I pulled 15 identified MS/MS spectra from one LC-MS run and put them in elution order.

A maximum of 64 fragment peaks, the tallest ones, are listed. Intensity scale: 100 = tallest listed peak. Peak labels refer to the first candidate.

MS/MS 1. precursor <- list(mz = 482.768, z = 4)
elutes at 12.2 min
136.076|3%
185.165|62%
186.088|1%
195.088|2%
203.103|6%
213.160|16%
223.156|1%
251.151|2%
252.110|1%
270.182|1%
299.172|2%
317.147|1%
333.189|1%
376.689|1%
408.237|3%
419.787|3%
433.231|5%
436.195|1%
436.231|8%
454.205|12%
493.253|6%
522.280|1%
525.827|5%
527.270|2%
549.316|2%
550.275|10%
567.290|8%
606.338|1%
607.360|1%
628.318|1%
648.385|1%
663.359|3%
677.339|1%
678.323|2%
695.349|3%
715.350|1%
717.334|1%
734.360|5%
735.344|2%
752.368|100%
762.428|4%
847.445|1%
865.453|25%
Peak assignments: 333.19: y3 +SAR | 527.27: y5 +GH | 628.32: y6 +T | 715.35: y7 +S | 419.79: b2++ +(tmtpro)-TK(tmtpro) | 525.83: b4++ +PD | 607.36: b5++ +Y | 136.08: Y immonium
Proposed peptides:
- (tmtpro)-TK(tmtpro)PDYSTGHSAR | probable, 90%

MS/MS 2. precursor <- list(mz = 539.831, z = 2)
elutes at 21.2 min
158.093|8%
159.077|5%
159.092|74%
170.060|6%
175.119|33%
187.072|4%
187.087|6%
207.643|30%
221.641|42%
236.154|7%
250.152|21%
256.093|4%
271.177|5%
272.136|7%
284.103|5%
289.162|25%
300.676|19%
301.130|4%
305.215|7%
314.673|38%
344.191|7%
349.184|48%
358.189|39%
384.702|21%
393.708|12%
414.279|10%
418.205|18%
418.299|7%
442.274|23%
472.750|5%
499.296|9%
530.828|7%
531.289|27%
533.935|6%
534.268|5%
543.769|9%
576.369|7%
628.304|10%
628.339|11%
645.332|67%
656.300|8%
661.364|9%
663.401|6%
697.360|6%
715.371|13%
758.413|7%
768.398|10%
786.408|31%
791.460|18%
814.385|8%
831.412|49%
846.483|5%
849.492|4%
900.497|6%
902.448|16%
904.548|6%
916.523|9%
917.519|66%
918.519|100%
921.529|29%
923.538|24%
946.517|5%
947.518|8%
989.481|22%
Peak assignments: 175.12: y1 +R | 661.36: y6 | 418.30: b1 +(tmtpro)-L | 576.37: b3 +SA | 663.40: b4 +S | 791.46: b5 +Q | 904.55: b6 +I | 158.09: y1-NH3 | 271.18: y2-NH3 | 530.83: parent-H2O++ | 305.22: cleaved tag
Proposed peptides:
- (tmtpro)-LSASQIR | probable, 90%

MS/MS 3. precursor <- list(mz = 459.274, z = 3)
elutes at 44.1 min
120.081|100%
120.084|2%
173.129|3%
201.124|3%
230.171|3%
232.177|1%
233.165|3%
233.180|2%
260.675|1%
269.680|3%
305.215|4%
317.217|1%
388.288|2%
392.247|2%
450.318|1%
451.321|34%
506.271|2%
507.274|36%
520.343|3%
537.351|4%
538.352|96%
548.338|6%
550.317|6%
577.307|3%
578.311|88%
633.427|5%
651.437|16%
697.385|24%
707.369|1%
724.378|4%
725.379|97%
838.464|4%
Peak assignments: 451.32: y1 +K(tmtpro) | 538.35: y2 +S | 269.68: y2++ | 651.44: y3 +L | 392.25: b1 +(tmtpro)-S | 507.27: b2 +D | 578.31: b3 +A | 725.38: b4 +F | 838.46: b5 +L | 520.34: y2-H2O | 260.68: y2-H2O++ | 633.43: y3-H2O | 317.22: y3-H2O++ | 707.37: b4-H2O | 550.32: a3 | 697.39: a4 | 173.13: internal LS-CO | 201.12: internal LS | 120.08: F immonium | 305.22: cleaved tag
Proposed peptides:
- (tmtpro)-SDAFLSK(tmtpro) | confident, 99%

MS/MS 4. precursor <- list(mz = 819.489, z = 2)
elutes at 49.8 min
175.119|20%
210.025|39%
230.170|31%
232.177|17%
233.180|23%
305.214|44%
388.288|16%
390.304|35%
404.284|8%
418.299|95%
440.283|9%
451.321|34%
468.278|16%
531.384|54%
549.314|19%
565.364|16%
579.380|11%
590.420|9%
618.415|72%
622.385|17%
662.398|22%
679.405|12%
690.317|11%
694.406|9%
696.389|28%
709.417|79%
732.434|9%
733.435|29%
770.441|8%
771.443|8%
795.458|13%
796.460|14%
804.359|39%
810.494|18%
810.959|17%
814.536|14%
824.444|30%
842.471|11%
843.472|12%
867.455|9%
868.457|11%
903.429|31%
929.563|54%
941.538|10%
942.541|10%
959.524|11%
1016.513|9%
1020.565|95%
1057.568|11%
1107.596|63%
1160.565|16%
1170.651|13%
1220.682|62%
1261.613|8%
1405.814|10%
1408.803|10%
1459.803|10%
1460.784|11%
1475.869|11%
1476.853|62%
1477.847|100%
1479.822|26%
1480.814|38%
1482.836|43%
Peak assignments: 451.32: y1 +K(tmtpro) | 565.36: y2 +N | 622.39: y3 +G | 709.42: y4 +S | 824.44: y5 +D | 1020.57: y7 +PV | 1107.60: y8 +S | 1220.68: y9 +L | 418.30: b1 +(tmtpro)-I | 531.38: b2 +L | 618.42: b3 +S | 814.54: b5 +PV | 929.56: b6 +D | 390.30: a1 | 590.42: a3 | 305.21: cleaved tag
Proposed peptides:
- (tmtpro)-ILSPVDSGNK(tmtpro) | confident, 99%

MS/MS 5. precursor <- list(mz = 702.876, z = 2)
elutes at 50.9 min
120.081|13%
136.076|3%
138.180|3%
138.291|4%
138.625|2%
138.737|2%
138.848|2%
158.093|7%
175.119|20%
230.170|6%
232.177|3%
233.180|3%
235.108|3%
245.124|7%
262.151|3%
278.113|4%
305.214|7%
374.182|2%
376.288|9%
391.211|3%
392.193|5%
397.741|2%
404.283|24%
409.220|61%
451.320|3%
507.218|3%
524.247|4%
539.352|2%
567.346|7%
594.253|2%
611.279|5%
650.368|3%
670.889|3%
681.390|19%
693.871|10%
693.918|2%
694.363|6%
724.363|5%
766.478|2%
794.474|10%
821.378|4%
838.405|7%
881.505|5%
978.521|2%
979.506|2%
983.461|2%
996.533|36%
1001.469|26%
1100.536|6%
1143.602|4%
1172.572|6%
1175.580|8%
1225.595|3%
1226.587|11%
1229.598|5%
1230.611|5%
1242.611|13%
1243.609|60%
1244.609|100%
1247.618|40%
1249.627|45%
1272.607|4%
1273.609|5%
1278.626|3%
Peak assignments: 175.12: y1 +R | 262.15: y2 +S | 409.22: y3 +F | 524.25: y4 +D | 611.28: y5 +S | 724.36: y6 +I | 838.41: y7 +N | 1001.47: y8 +Y | 404.28: b1 +(tmtpro)-V | 567.35: b2 +Y | 681.39: b3 +N | 794.47: b4 +I | 881.51: b5 +S | 996.53: b6 +D | 1143.60: b7 +F | 158.09: y1-NH3 | 245.12: y2-NH3 | 391.21: y3-H2O | 392.19: y3-NH3 | 507.22: y4-NH3 | 594.25: y5-NH3 | 821.38: y7-NH3 | 983.46: y8-H2O | 978.52: b6-H2O | 979.51: b6-NH3 | 376.29: a1 | 539.35: a2 | 766.48: a4 | 693.87: parent-H2O++ | 694.36: parent-NH3++ | 235.11: internal FS | 278.11: internal YN | 120.08: F immonium | 136.08: Y immonium | 305.21: cleaved tag
Proposed peptides:
- (tmtpro)-VYNISDFSR | confident, 99%

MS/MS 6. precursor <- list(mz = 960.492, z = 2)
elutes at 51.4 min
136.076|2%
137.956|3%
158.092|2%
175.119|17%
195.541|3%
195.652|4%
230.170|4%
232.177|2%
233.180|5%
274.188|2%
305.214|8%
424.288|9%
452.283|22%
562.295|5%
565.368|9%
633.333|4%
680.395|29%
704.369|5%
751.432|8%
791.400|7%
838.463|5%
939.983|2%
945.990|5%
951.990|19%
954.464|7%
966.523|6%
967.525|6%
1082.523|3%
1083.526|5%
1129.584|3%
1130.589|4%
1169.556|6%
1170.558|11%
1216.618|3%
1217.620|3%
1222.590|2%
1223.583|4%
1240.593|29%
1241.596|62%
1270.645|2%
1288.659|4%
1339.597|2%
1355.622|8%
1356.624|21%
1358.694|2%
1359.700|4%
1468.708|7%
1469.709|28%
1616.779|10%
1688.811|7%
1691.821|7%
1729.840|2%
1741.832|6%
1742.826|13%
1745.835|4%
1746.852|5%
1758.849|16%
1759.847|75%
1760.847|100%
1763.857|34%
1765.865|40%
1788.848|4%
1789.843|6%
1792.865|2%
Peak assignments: 175.12: y1 +R | 274.19: y2 +V | 562.30: y6 | 633.33: y7 +A | 704.37: y8 +A | 791.40: y9 +S | 954.46: y10 +Y | 1082.52: y11 +Q | 1169.56: y12 +S | 1240.59: y13 +A | 1355.62: y14 +D | 1468.71: y15 +L | 452.28: b1 +(tmtpro)-F | 565.37: b2 +L | 680.40: b3 +D | 751.43: b4 +A | 838.46: b5 +S | 966.52: b6 +Q | 1129.58: b7 +Y | 1216.62: b8 +S | 1358.69: b10 +AA | 158.09: y1-NH3 | 1222.59: y13-H2O | 424.29: a1 | 136.08: Y immonium | 305.21: cleaved tag | 967.53: b6 iso1 | 1130.59: b7 iso1 | 1217.62: b8 iso1
Proposed peptides:
- (tmtpro)-FLDASQYSAAGGSSVR | confident, 99%

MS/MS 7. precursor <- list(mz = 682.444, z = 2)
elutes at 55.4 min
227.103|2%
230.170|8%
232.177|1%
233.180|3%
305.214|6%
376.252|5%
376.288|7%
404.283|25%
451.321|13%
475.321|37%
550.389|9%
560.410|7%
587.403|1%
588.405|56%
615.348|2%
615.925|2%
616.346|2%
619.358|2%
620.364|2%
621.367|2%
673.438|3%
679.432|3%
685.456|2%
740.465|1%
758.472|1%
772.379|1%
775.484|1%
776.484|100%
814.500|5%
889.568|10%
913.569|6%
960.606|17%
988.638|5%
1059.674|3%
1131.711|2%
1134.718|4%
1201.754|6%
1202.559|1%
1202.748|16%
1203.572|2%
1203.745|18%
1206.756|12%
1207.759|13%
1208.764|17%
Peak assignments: 451.32: y1 +K(tmtpro) | 550.39: y2 +V | 679.43: y3 +E | 776.48: y4 +P | 889.57: y5 +I | 960.61: y6 +A | 404.28: b1 +(tmtpro)-V | 475.32: b2 +A | 588.41: b3 +I | 685.46: b4 +P | 814.50: b5 +E | 913.57: b6 +V | 758.47: y4-H2O | 376.29: a1 | 560.41: a3 | 673.44: parent-H2O++ | 227.10: internal PE | 305.21: cleaved tag
Proposed peptides:
- (tmtpro)-VAIPEVK(tmtpro) | confident, 99%

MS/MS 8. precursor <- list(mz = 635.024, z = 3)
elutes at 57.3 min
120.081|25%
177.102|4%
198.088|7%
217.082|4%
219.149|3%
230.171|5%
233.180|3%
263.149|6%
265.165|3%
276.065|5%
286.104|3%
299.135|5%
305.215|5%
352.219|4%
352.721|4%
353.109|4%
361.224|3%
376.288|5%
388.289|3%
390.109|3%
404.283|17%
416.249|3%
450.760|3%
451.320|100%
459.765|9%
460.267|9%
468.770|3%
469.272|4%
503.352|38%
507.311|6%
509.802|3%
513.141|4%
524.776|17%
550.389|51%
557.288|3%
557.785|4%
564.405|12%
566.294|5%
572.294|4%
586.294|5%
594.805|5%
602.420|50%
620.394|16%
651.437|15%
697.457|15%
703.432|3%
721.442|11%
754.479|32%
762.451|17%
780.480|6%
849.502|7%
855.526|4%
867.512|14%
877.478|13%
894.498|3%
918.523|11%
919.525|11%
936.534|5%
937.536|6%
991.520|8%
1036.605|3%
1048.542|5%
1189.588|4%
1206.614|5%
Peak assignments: 451.32: y1 +K(tmtpro) | 550.39: y2 +V | 697.46: y3 +F | 754.48: y4 +G | 855.53: y5 +T | 404.28: b1 +(tmtpro)-V | 503.35: b2 +V | 602.42: b3 +V | 762.45: b4 +C(cam) | 877.48: b5 +D | 991.52: b6 +N | 1048.54: b7 +G | 1206.61: b9 +TG | 1189.59: b9-NH3 | 376.29: a1 | 276.07: internal C(cam)D | 390.11: internal C(cam)DN | 120.08: F immonium | 305.22: cleaved tag
Proposed peptides:
- (tmtpro)-VVVC(cam)DNGTGFVK(tmtpro) | confident, 99%
Apparently also in the isolation window: (tmtpro)-TTLTQSVSESLK(tmtpro) [z=3] - 507.31: b2 | 564.41: y2 | 620.39: b3 | 651.44: y3 | 721.44: b4 | 780.48: y4 | 849.50: b5 | 867.51: y5 | 936.53: b6

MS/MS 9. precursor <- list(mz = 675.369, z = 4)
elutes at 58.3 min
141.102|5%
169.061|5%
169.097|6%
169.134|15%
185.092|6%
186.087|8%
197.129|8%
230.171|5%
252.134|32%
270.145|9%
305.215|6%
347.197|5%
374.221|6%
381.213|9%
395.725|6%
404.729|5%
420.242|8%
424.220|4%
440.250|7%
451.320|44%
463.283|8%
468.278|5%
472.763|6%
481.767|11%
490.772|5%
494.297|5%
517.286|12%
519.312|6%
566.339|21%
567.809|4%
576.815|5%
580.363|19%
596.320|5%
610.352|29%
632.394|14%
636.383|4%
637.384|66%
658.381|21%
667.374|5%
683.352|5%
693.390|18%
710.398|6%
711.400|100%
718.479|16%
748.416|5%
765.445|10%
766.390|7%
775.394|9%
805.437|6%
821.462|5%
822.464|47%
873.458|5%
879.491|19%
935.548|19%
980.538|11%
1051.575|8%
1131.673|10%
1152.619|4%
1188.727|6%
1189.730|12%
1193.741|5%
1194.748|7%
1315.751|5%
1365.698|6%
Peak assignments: 451.32: y1 +K(tmtpro) | 580.36: y2 +E | 637.38: y3 +G | 765.45: y4 +Q | 822.46: y5 +G | 935.55: y6 +L | 468.28: y6++ | 1131.67: y8 +PV | 566.34: y8++ | 1315.75: y10 +PS | 658.38: y10++ | 463.28: b2 +(tmtpro)-SA | 610.35: b3 +F | 711.40: b4 +T | 879.49: b6 +PA | 980.54: b7 +T | 1051.58: b8 +A | 1152.62: b9 +T | 748.42: y4-NH3 | 374.22: y4-H2O++ | 805.44: y5-NH3 | 693.39: b4-H2O | 1365.70: b12-H2O | 141.10: internal PA-CO | 169.10: internal PA | 169.13: internal PV-CO | 185.09: internal SP | 186.09: internal GQ | 197.13: internal PV | 252.13: internal TPA-H2O | 270.15: internal TPA | 381.21: internal PSPV | 494.30: internal PSPVL | 305.22: cleaved tag
Proposed peptides:
- (tmtpro)-SAFTPATATGSSPSPVLGQGEK(tmtpro) | confident, 99%

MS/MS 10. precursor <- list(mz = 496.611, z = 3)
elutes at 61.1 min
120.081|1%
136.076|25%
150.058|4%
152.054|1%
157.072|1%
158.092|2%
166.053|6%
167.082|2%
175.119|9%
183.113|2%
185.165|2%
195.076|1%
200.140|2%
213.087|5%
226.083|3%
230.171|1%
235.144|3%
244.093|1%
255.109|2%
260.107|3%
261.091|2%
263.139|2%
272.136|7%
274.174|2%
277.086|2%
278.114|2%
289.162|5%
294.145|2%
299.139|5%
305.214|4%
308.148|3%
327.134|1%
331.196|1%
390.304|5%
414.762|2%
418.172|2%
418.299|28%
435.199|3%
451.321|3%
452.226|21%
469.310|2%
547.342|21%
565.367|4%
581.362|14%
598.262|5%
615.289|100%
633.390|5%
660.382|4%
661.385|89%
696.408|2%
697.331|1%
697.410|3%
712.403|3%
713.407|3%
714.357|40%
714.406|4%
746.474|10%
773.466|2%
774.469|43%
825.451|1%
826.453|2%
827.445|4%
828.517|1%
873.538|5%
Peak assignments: 175.12: y1 +R | 289.16: y2 +N | 452.23: y3 +Y | 615.29: y4 +Y | 308.15: y4++ | 714.36: y5 +V | 827.45: y6 +L | 418.30: b1 +(tmtpro)-L | 547.34: b2 +E | 661.39: b3 +N | 774.47: b4 +L | 873.54: b5 +V | 158.09: y1-NH3 | 272.14: y2-NH3 | 435.20: y3-NH3 | 598.26: y4-NH3 | 697.33: y5-NH3 | 390.30: a1 | 633.39: a3 | 746.47: a4 | 226.08: internal EN-H2O | 235.14: internal VY-CO | 244.09: internal EN | 263.14: internal VY | 278.11: internal YN | 299.14: internal YY-CO | 327.13: internal YY | 136.08: Y immonium | 305.21: cleaved tag
Proposed peptides:
- (tmtpro)-LENLVYYNR | confident, 99%

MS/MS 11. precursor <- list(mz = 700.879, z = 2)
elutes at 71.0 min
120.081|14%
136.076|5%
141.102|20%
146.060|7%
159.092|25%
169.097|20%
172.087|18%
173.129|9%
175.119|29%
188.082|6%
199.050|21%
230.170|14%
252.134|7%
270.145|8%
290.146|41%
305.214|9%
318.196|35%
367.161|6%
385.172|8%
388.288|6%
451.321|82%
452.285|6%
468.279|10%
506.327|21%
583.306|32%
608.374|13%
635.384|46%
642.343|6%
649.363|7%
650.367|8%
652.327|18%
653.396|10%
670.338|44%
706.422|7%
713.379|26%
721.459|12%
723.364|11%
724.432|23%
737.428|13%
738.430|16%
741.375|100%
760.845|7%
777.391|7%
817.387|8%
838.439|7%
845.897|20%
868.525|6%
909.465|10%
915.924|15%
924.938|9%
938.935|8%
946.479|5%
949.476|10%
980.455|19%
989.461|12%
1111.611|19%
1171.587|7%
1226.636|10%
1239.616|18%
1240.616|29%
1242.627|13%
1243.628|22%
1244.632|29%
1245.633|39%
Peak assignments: 175.12: y1 +R | 290.15: y2 +D | 949.48: y8 | 452.29: b1 +(tmtpro)-F | 608.37: b3 +GV | 721.46: b4 +L | 868.53: b5 +F | 1111.61: b7 +QD | 1226.64: b8 +D | 120.08: F immonium | 305.21: cleaved tag
Proposed peptides:
- (tmtpro)-FGVLFQDDR | probable, 90%

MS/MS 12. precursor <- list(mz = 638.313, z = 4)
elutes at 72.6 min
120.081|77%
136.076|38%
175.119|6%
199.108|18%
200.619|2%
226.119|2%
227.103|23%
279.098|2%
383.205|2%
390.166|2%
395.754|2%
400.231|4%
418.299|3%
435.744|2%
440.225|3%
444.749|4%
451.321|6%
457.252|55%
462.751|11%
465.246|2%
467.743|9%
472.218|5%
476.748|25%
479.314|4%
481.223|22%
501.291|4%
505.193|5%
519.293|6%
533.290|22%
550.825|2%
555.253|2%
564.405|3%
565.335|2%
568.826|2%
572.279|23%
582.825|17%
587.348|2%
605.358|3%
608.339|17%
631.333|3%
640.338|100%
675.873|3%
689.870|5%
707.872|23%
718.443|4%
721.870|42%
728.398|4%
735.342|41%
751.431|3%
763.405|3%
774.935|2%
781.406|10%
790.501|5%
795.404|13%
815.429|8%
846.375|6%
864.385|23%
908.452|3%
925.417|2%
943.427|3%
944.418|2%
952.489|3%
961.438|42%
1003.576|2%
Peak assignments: 175.12: y1 +R | 400.23: y3 +PQ | 200.62: y3++ | 457.25: y4 +G | 572.28: y5 +D | 735.34: y6 +Y | 864.39: y7 +E | 961.44: y8 +P | 481.22: y8++ | 418.30: b1 +(tmtpro)-I | 565.34: b2 +M(ox) | 728.40: b3 +Y | 815.43: b4 +S | 952.49: b5 +H | 476.75: b5++ | 533.29: b6++ +L | 582.83: b7++ +V | 640.34: b8++ +D | 721.87: b9++ +Y | 795.40: b10++ +F | 908.45: b12++ +PE | 383.21: y3-NH3 | 440.23: y4-NH3 | 555.25: y5-NH3 | 846.38: y7-H2O | 943.43: y8-H2O | 944.42: y8-NH3 | 472.22: y8-H2O++ | 751.43: b4-CH4SO | 467.74: b5-H2O++ | 631.33: b8-H2O++ | 199.11: internal PE-CO | 226.12: internal PQ | 227.10: internal PE | 279.10: internal DY | 390.17: internal PEY | 465.25: internal HLVD | 505.19: internal PEYD | 120.08: F immonium | 136.08: Y immonium
Proposed peptides:
- (tmtpro)-IM(ox)YSHLVDYFPEYDGPQR | confident, 99%

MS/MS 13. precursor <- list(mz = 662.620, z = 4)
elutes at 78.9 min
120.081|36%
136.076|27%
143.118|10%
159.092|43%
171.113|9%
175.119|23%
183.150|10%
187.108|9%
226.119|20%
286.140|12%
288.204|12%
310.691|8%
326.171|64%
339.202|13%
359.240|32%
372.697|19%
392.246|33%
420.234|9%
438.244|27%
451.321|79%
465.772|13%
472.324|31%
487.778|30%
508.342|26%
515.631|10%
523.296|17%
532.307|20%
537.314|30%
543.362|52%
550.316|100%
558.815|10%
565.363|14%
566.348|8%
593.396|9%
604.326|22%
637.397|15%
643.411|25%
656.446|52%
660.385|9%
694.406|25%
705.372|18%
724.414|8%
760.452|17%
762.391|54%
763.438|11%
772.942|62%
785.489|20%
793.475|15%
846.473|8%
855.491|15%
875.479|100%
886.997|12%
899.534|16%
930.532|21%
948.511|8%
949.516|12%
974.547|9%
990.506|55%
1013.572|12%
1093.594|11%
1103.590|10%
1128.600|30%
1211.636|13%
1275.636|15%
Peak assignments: 451.32: y1 +K(tmtpro) | 565.36: y2 +N | 694.41: y3 +E | 793.48: y4 +V | 930.53: y5 +H | 465.77: y5++ | 1093.59: y6 +Y | 660.39: y8++ +LL | 724.41: y9++ +Q | 772.94: y10++ +P | 515.63: y10+++ | 887.00: y12++ +DL | 392.25: b1 +(tmtpro)-S | 604.33: b3 +PD | 705.37: b4 +T | 762.39: b5 +G | 875.48: b6 +L | 990.51: b7 +D | 1103.59: b8 +L | 1013.57: y15-H2O++ | 143.12: internal GL-CO | 171.11: internal GL | 226.12: internal PQ | 286.14: internal GLD | 326.17: internal DLP | 339.20: internal LPQ | 136.08: Y immonium
Proposed peptides:
- (tmtpro)-SPDTGLDLPQLLYHVENK(tmtpro) | confident, 99%

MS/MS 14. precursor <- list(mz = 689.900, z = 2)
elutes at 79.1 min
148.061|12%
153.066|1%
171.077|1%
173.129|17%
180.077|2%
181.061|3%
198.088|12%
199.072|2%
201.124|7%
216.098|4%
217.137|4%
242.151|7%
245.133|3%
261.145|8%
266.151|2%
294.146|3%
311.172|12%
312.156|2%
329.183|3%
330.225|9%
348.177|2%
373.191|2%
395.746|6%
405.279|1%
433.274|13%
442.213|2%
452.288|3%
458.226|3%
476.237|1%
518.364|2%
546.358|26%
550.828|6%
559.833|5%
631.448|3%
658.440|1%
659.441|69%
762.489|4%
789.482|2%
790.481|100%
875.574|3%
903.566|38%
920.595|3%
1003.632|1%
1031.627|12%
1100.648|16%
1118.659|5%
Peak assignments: 148.06: y1 +E | 261.15: y2 +L | 348.18: y3 +S | 476.24: y4 +Q | 433.27: b1 +(tmtpro)-Q | 546.36: b2 +L | 659.44: b3 +L | 790.48: b4 +M | 903.57: b5 +L | 1031.63: b6 +Q | 1118.66: b7 +S | 458.23: y4-H2O | 1100.65: b7-H2O | 405.28: a1 | 518.36: a2 | 631.45: a3 | 762.49: a4 | 875.57: a5 | 1003.63: a6 | 173.13: internal SL-CO | 198.09: internal QS-H2O | 201.12: internal SL | 216.10: internal QS | 217.14: internal LM-CO | 242.15: internal LQ | 245.13: internal LM | 311.17: internal LQS-H2O | 329.18: internal LQS | 373.19: internal MLQ
Proposed peptides:
- (tmtpro)-QLLMLQSLE | confident, 99%

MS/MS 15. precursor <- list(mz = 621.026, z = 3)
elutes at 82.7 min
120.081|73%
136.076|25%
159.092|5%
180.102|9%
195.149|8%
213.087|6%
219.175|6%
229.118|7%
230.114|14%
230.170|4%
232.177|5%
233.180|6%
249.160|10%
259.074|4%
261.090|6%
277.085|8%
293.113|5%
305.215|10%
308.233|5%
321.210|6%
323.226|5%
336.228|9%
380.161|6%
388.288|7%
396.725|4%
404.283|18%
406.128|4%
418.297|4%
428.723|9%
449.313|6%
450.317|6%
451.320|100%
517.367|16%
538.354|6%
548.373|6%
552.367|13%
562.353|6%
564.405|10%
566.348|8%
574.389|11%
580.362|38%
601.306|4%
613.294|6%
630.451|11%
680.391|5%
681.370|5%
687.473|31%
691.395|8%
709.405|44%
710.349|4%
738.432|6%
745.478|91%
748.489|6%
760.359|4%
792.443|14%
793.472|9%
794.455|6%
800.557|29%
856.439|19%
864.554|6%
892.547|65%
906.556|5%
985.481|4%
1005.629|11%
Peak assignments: 451.32: y1 +K(tmtpro) | 580.36: y2 +E | 709.41: y3 +E | 856.44: y4 +M(ox) | 428.72: y4++ | 404.28: b1 +(tmtpro)-V | 517.37: b2 +L | 630.45: b3 +L | 745.48: b4 +D | 892.55: b5 +F | 1005.63: b6 +L | 562.35: y2-H2O | 691.40: y3-H2O | 792.44: y4-CH4SO | 396.73: y4-CH4SO++ | 864.55: a5 | 229.12: internal LD | 259.07: internal M(ox)E-H2O | 277.09: internal M(ox)E | 406.13: internal M(ox)EE | 120.08: F immonium | 305.22: cleaved tag
Proposed peptides:
- (tmtpro)-VLLDFLM(ox)EEK(tmtpro) | confident, 99%

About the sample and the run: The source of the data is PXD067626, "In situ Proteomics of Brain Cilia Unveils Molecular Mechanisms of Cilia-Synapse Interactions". Species sampled: Mus musculus. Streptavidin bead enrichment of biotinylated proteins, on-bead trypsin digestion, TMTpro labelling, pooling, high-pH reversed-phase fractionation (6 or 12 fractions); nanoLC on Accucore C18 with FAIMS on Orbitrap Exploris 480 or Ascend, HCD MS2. The digesting enzyme was trypsin. Fragmentation was done with HCD.